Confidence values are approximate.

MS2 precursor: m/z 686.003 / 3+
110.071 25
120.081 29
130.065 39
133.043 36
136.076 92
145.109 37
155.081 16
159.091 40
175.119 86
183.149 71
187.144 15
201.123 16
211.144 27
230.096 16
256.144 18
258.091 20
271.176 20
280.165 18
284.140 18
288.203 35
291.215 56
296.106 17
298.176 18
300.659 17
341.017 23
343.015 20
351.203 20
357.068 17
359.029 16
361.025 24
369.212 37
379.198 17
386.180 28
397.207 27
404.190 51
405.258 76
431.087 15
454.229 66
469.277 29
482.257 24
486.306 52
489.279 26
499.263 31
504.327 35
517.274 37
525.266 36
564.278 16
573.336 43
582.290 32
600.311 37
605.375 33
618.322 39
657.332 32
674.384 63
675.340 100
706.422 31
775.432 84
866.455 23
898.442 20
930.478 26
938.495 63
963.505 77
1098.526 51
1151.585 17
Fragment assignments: {"b6": 675.340, "immonium Y": 136.076, "y1": 175.119, "y7": 775.432, "y6": 674.384, "y8": 938.495, "y4": 486.306, "y9": 1098.526, "b3": 404.190, "y5": 573.336, "immonium W": 159.091, "b5": 618.322, "whole tag": 145.109, "b4": 517.274, "b5-H2O": 600.311, "int. ITGP": 369.212, "immonium C(cam)": 133.043, "y2": 288.203, "b6-H2O": 657.332, "b4-H2O": 499.263, "y4-NH3": 469.277, "b3-H2O": 386.180, "a4": 489.279, "y2-NH3": 271.176, "int. PW": 284.140, "int. PW-CO": 256.144, "int. SI": 201.123, "int. GP": 155.081}
Proposed sequence: (itraq4)-DGSITGPWC(cam)YTTSPTLR (almost certain, 99%)
Monoisotopic mass: 2054.9853 Da
Share of listed intensity explained: 53%
Protein match: Prothrombin (F2, P00735)
Organism: Bos taurus
Termini: one end was not made by the enzyme
Order not shown by the fragments: D1-S3, P7-W8, P14-T15

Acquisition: The sample was prepared from Mus musculus. Experimental condition: material: sperm; itraq mix: Cmtm4 knockout and wild type. Protein cleavage by trypsin. MS/MS acquired on Q Exactive.